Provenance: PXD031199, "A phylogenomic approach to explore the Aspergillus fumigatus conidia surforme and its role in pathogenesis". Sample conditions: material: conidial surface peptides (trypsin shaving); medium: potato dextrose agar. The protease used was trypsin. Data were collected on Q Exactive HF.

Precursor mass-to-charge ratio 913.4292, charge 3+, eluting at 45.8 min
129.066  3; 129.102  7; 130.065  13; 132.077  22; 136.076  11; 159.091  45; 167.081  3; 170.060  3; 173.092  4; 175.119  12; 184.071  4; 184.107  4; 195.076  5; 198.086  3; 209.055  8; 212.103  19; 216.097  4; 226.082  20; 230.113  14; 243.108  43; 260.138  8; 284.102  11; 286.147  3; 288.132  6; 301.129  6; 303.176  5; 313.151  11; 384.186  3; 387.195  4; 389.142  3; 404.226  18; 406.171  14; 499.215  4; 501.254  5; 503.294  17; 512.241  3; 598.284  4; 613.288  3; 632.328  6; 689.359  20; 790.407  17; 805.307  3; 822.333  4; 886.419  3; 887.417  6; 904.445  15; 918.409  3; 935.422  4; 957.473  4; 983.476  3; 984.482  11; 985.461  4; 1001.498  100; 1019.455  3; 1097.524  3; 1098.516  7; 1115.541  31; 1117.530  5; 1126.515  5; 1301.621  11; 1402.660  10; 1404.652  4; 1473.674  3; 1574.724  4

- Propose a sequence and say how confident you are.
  {"NQYGGTSGGLTQTATWNPNTGEVTQR": "99%"}

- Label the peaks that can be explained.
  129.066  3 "n/a"; 129.102  7 "n/a"; 130.065  13 "n/a"; 132.077  22 "n/a"; 136.076  11 "immonium Y"; 159.091  45 "immonium W"; 167.081  3 "n/a"; 170.060  3 "n/a"; 173.092  4 "int(TA)"; 175.119  12 "y1"; 184.071  4 "n/a"; 184.107  4 "int(NP-CO)"; 195.076  5 "n/a"; 198.086  3 "int(NT-H2O)"; 209.055  8 "n/a"; 212.103  19 "int(NP)"; 216.097  4 "int(NT)"; 226.082  20 "b2-NH3"; 230.113  14 "int(TQ)"; 243.108  43 "b2"; 260.138  8 "int(TW-CO)"; 284.102  11 "n/a"; 286.147  3 "y2-NH3"; 288.132  6 "int(TW)"; 301.129  6 "int(WN)"; 303.176  5 "y2"; 313.151  11 "int(PNT)"; 384.186  3 "n/a"; 387.195  4 "y3-NH3"; 389.142  3 "b3-NH3"; 404.226  18 "y3"; 406.171  14 "b3"; 499.215  4 "int(PNTGE)"; 501.254  5 "y9++"; 503.294  17 "y4"; 512.241  3 "n/a"; 598.284  4 "int(PNTGEV)"; 613.288  3 "n/a"; 632.328  6 "y5"; 689.359  20 "y6"; 790.407  17 "y7"; 805.307  3 "b9-NH3"; 822.333  4 "b9"; 886.419  3 "n/a"; 887.417  6 "y8-NH3"; 904.445  15 "y8"; 918.409  3 "n/a"; 935.422  4 "b10"; 957.473  4 "n/a"; 983.476  3 "y9-H2O"; 984.482  11 "y9-NH3"; 985.461  4 "n/a"; 1001.498  100 "y9"; 1019.455  3 "b11-NH3"; 1097.524  3 "y10-H2O"; 1098.516  7 "y10-NH3"; 1115.541  31 "y10"; 1117.530  5 "n/a"; 1126.515  5 "n/a"; 1301.621  11 "y11"; 1402.660  10 "y12"; 1404.652  4 "n/a"; 1473.674  3 "n/a"; 1574.724  4 "n/a"

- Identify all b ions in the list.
  b2, b3, b9 and b10.

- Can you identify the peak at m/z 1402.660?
  Peak at m/z 1402.660, assigned y12: the last 12 residues (TWNPNTGEVTQR), charge 1+.